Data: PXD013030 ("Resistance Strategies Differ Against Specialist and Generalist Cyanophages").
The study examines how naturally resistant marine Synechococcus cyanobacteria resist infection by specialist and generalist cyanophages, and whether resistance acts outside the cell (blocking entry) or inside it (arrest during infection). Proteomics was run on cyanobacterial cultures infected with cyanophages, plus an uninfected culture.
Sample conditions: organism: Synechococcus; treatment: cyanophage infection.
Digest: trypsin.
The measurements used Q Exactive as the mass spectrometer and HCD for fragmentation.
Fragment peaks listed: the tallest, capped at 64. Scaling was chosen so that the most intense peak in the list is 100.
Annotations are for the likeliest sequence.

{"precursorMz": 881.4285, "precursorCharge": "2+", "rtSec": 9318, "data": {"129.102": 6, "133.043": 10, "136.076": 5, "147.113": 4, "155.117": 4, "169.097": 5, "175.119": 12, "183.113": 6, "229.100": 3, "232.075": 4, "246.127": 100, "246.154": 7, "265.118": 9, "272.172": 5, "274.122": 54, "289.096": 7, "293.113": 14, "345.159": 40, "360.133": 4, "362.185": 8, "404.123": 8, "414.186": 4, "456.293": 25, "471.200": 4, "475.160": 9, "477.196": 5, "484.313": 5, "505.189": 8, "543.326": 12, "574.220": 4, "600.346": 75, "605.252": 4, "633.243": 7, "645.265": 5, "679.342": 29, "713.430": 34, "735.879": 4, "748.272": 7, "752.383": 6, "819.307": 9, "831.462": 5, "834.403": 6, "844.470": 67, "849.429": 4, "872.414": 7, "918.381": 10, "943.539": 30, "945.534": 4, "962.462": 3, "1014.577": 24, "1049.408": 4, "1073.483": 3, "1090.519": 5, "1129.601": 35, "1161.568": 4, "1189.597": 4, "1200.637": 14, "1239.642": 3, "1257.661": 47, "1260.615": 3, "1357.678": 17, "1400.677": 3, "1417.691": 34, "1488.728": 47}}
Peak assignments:
* 133.043 = a1
* 175.119 = y1
* 232.075 = internal AC[Carbamidomethyl]
* 246.127 = a2
* 246.154 = y2
* 274.122 = b2
* 289.096 = internal AC[Carbamidomethyl]G
* 345.159 = b3
* 360.133 = internal AC[Carbamidomethyl]GA
* 404.123 = internal C[Carbamidomethyl]GAD
* 456.293 = y4
* 477.196 = a4
* 505.189 = b4
* 543.326 = y5
* 600.346 = y6
* 605.252 = a6
* 633.243 = b6
* 713.430 = y7
* 748.272 = b7
* 819.307 = b8
* 844.470 = y8
* 872.414 = precursor-H2O++
* 918.381 = b9
* 943.539 = y9
* 1014.577 = y10
* 1129.601 = y11
* 1200.637 = y12
* 1239.642 = y13-H2O
* 1257.661 = y13
* 1400.677 = y14-NH3
* 1417.691 = y14
* 1488.728 = y15
Call: C[Carbamidomethyl]IAC[Carbamidomethyl]GADAVMIGSPIAR, 99%
Modified residues: carbamidomethylation on C1 and carbamidomethylation on C4 | Elemental formula: C72H124N22O23S3 | Calculated mass: 1760.8372 Da | Mass error: +3.0 ppm | Matched intensity: 79% | Cleavages seen: 14 of 16 | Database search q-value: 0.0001 | Measured neutral mass: 1760.842 Da | Order not fixed by the main ion series: C1-I2, P14-I15